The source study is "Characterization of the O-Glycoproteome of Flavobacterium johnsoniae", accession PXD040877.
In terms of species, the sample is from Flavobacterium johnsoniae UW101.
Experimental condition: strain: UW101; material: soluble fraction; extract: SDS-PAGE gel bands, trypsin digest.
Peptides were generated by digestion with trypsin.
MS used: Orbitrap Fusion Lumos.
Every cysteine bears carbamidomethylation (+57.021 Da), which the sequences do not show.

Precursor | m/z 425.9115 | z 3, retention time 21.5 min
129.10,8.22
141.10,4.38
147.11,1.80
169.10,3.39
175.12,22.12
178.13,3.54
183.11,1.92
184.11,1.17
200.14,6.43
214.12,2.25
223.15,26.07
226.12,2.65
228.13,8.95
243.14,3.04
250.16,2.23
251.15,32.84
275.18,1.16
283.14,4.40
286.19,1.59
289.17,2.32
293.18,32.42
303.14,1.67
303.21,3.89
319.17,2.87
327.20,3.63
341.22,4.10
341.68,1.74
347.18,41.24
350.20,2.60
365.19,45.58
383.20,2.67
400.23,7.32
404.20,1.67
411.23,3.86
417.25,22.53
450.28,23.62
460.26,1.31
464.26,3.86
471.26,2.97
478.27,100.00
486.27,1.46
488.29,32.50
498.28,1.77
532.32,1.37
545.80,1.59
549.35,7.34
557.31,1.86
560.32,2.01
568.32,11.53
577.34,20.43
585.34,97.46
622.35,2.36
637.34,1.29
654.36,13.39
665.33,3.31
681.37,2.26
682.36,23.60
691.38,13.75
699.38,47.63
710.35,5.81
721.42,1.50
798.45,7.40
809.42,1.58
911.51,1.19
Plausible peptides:
#1 HINLVNPANKR (99%)
Modifications: none
Theoretical neutral mass: 1274.7208 Da
Explained intensity: 90%
Backbone bonds with an ion: 9 of 10
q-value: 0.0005
Protein: succinate dehydrogenase (Fjoh_0676, A5FM52)
Position in protein: 22-32
Protein's organism: Flavobacterium johnsoniae
Measured neutral mass: 1274.713 Da
Order taken from the database: H1-I2
Fragment matches: 175.12 (y1), 303.21 (y2), 417.25 (y3), 488.29 (y4), 585.34 (y5), 293.18 (y5(2+)), 699.38 (y6), 350.20 (y6(2+)), 798.45 (y7), 251.15 (b2), 365.19 (b3), 478.27 (b4), 577.34 (b5), 289.17 (b5(2+)), 691.38 (b6), 286.19 (y2-NH3), 400.23 (y3-NH3), 471.26 (y4-NH3), 568.32 (y5-NH3), 682.36 (y6-NH3), 341.68 (y6-NH3(2+)), 347.18 (b3-H2O), 460.26 (b4-H2O), 560.32 (b5-NH3), 223.15 (a2), 450.28 (a4), 549.35 (a5), 141.10 (internal PA-CO), 169.10 (internal PA), 200.14 (internal IN-CO), 214.12 (internal VN), 228.13 (internal IN), 243.14 (internal NK), 283.14 (internal NPA), 327.20 (internal NLV), 341.22 (internal INL), 411.23 (internal PANK)